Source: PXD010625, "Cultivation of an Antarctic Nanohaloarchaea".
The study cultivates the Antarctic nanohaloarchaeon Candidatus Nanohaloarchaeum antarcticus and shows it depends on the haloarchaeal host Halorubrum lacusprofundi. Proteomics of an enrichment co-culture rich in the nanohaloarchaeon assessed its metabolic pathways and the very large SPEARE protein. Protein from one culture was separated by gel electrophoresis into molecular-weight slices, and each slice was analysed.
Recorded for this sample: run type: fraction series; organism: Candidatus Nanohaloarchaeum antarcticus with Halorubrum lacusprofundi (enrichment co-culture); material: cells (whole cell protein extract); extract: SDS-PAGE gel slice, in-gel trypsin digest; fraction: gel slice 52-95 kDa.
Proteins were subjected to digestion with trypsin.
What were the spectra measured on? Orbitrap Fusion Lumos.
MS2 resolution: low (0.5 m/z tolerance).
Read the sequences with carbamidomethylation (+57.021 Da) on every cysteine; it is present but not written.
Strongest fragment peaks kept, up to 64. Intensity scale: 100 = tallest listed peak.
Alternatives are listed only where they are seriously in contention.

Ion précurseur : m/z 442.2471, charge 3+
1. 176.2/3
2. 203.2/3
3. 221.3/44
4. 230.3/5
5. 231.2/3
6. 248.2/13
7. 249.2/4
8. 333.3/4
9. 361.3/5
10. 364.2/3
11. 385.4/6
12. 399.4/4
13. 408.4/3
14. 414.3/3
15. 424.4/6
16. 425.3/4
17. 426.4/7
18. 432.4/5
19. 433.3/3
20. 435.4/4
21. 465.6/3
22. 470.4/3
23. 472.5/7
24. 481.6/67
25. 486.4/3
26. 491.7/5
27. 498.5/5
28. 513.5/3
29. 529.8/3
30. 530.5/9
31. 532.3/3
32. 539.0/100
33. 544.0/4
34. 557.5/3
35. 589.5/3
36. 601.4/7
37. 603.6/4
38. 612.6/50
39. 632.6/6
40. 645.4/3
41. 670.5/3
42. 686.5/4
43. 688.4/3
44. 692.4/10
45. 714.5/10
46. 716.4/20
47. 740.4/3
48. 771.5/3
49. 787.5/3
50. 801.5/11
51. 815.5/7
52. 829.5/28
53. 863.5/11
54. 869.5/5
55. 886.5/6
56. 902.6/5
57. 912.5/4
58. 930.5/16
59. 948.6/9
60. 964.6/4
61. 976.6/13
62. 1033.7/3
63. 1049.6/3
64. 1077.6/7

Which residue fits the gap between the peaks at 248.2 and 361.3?
Peak-to-peak difference 113.1; matches leucine or isoleucine (L/I), residue mass 113.1.

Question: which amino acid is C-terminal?
Lysine, i.e. K.

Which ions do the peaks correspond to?
mz,ion
221.3,a2+
248.2,y2+
361.3,y3+
364.2,b3+
414.3,y4-H2O+
432.4,y4+
481.6,y8++
530.5,b9-H2O++ or y9-NH3++
539.0,y9++
612.6,y10++
692.4,y6+
964.6,b8+
1077.6,b9+

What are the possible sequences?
{"TFDLRPYALTK": "very high"}

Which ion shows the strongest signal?
Peak at m/z 539.0, assigned y9++: the last 9 residues (DLRPYALTK), charge 2+.

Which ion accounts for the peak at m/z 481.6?
The peak at m/z 481.6 is assigned to y8++, which represents the last 8 residues (LRPYALTK), charge 2+.